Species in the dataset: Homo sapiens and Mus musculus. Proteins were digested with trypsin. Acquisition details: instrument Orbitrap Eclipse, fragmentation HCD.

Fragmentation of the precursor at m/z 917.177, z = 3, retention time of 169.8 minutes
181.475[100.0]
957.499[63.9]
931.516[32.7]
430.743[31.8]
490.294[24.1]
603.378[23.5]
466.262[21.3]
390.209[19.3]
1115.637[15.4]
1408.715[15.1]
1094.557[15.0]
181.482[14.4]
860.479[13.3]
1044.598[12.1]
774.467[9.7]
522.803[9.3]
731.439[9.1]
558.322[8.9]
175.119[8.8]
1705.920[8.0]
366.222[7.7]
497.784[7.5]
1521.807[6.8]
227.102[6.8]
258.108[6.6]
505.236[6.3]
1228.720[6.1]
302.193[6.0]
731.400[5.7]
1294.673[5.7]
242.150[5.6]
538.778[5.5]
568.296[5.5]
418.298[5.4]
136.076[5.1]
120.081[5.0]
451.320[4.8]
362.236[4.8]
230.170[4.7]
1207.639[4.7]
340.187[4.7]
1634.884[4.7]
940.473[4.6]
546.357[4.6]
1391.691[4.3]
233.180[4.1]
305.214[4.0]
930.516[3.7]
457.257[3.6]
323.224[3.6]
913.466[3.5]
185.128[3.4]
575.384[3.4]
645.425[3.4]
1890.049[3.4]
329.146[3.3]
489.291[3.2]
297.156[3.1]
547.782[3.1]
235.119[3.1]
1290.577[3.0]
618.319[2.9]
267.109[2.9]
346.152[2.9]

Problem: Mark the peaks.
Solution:
175.119,y1
390.209,y3
505.236,y4
618.319,y5
731.400,y6
957.499,y8
1094.557,y9
547.782,y9^2
1207.639,y10
1294.673,y11
1408.715,y12
1521.807,y13
1634.884,y14
1705.920,y15
362.236,b1
490.294,b2
603.378,b3
731.439,b4
860.479,b5
931.516,b6
1044.598,b7
1115.637,b8
1228.720,b9
940.473,y8-NH3
538.778,y9-H2O^2
1391.691,y12-NH3
575.384,a3
185.128,internal AI
227.102,internal PE
235.119,internal HP
242.150,internal QI
258.108,internal QE
329.146,internal QEA
340.187,internal PEL
568.296,internal PELLD
305.214,cleaved tag

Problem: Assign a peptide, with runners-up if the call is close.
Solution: [+304.2071]-GQIQEAIALINSLHPELLDTNR
Probability: 99%

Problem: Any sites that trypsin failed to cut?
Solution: No.